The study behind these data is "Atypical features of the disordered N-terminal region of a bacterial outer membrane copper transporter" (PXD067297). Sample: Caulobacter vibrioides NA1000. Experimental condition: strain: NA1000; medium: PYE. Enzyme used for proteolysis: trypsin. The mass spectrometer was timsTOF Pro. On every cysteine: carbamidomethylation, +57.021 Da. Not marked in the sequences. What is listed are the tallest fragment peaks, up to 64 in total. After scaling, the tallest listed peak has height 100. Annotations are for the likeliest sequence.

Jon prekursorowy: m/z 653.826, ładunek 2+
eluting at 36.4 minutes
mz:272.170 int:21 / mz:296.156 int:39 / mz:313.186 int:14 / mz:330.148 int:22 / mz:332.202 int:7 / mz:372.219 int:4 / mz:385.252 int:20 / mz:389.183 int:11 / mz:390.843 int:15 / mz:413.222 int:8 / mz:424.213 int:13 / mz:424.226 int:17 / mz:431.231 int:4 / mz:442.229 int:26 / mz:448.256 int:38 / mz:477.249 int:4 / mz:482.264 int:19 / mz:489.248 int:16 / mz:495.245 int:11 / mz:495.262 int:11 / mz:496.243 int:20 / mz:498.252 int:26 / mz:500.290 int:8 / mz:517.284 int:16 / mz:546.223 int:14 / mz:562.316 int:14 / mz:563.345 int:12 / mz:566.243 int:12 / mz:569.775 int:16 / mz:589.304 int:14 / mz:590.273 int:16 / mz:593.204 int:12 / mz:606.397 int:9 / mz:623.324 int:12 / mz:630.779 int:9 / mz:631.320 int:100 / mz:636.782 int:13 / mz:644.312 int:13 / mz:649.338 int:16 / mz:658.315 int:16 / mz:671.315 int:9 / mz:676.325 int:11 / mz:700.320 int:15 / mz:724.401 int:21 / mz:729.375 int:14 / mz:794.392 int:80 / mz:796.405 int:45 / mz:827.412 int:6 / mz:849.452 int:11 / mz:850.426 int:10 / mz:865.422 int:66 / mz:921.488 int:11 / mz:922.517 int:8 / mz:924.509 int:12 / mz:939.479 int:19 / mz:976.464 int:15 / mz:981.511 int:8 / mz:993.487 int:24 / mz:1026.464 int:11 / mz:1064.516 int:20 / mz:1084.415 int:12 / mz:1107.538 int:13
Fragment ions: 272.17 is y2 +PR, 385.25 is y3 +L, 500.29 is y4 +D, 631.32 is y5 +M, 794.39 is y6 +Y, 865.42 is y7 +A, 993.49 is y8 +Q, 1064.52 is y9 +A, 589.30 is y10++ +L, 442.23 is b4, 676.33 is b6 +AY, 482.26 is y4-H2O, 389.18 is y6-NH3++, 976.46 is y8-NH3, 296.16 is b3-H2O, 424.21 is b4-H2O, 495.26 is b5-H2O, 496.24 is b5-NH3, 658.32 is b6-H2O, 313.19 is internal LAQ
What it could be: {"ELAQAYMDLPR": "99%"}
Modified residues: none
Share of listed intensity explained: 49%
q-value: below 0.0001
Taxon: Caulobacter vibrioides
Neutral mass: 1305.637 Da
Residues whose order the peaks leave open: P10-R11